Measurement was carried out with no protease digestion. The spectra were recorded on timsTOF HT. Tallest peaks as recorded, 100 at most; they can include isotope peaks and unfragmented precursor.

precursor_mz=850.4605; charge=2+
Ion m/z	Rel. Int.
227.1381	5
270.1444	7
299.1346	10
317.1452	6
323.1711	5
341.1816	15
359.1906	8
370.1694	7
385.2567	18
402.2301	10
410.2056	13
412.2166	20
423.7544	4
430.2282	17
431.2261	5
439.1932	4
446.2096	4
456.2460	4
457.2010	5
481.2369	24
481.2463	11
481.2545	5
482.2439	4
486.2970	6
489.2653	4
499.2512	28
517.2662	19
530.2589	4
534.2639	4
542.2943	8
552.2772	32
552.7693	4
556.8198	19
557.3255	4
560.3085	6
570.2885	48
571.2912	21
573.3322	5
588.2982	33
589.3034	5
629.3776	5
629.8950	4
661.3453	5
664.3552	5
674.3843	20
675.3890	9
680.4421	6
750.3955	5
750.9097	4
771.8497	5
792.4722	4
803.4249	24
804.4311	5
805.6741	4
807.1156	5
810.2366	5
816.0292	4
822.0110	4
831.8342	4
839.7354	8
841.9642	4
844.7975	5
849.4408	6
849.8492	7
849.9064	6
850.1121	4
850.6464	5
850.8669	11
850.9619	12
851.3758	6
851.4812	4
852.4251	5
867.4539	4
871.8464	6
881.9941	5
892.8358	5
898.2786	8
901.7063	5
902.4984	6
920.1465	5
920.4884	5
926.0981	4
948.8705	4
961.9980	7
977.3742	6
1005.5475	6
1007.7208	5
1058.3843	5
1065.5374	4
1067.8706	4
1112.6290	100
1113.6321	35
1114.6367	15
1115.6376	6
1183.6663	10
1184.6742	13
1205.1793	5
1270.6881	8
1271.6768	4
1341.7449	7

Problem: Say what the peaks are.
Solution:
b3-H2O: 270.1444
internal SAAS: 317.1452
b4-H2O: 341.1816
b4: 359.1906
y3: 385.2567
b5-H2O: 412.2166
b5: 430.2282
y4: 486.2970
a6: 489.2653
b6-H2O: 499.2512
b6: 517.2662
y10²⁺: 556.8198
y10²⁺ M+1: 557.3255
b7-H2O: 570.2885
b7-H2O M+1: 571.2912
y5: 573.3322
b7: 588.2982
b7 M+1: 589.3034
y6: 674.3843
y6 M+1: 675.3890
y15²⁺: 750.3955
y7: 803.4249
y7 M+1: 804.4311
parent-NH3²⁺: 841.9642
y8: 902.4984
y10: 1112.6290
y10 M+1: 1113.6321
y10 M+2: 1114.6367
y10 M+3: 1115.6376
y11: 1183.6663
y11 M+1: 1184.6742
y12: 1270.6881
y13: 1341.7449

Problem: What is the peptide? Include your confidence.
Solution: SLSAASAPLVETSTPLR
How sure: very strong
Alternative assignments: none

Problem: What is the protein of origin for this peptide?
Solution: ProSAAS (Pcsk1n, Q9QXV0), residues 42 to 58.

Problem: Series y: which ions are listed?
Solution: y3, y4, y5, y6, y7, y8, y10, y11, y12, y13 and y15.

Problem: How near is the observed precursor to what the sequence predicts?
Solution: Error in ppm: -5.2 (calculated m/z 850.4649).

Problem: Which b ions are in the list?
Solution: b4, b5, b6 and b7.